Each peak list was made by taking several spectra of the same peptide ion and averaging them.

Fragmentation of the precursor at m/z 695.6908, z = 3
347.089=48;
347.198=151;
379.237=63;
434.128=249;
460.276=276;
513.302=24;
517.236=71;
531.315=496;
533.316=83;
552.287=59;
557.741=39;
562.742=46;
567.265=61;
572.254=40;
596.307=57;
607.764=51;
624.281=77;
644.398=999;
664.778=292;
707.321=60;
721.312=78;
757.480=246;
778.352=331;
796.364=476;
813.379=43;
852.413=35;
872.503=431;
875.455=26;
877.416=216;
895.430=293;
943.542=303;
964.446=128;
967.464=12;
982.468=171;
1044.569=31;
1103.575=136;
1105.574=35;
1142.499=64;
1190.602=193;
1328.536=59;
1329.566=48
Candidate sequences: {"VHAVC(cam)GATVSC(cam)ADIIALATR": "firm, 99%"}
Modifications: carbamidomethylation on C5 and carbamidomethylation on C11
Chemical formula: C87H149N27O28S2
Share of listed intensity explained: 90%
Order not shown by the fragments: V1-C5, A7-T8, A18-R20
Peaks accounted for:
- y3, 347.198
- y4, 460.276
- y5, 531.315
- y6, 644.398
- y7, 757.480
- y7 2+, 379.237
- y8, 872.503
- y9, 943.542
- y10, 1103.575
- y10 2+, 552.287
- y11, 1190.602
- b5, 567.265
- b6, 624.281
- b8, 796.364
- b9, 895.430
- b10, 982.468
- b11, 1142.499
- b13, 1328.536
- b13 2+, 664.778
- b14 2+, 721.312
- b16 2+, 813.379
- y5-H2O, 513.302
- b8-H2O, 778.352
- b9-H2O, 877.416
- b10-H2O, 964.446
- b11-H2O 2+, 562.742
- internal SC(cam)AD, 434.128

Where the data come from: Derived from Zea mays. Fragmentation method: CID.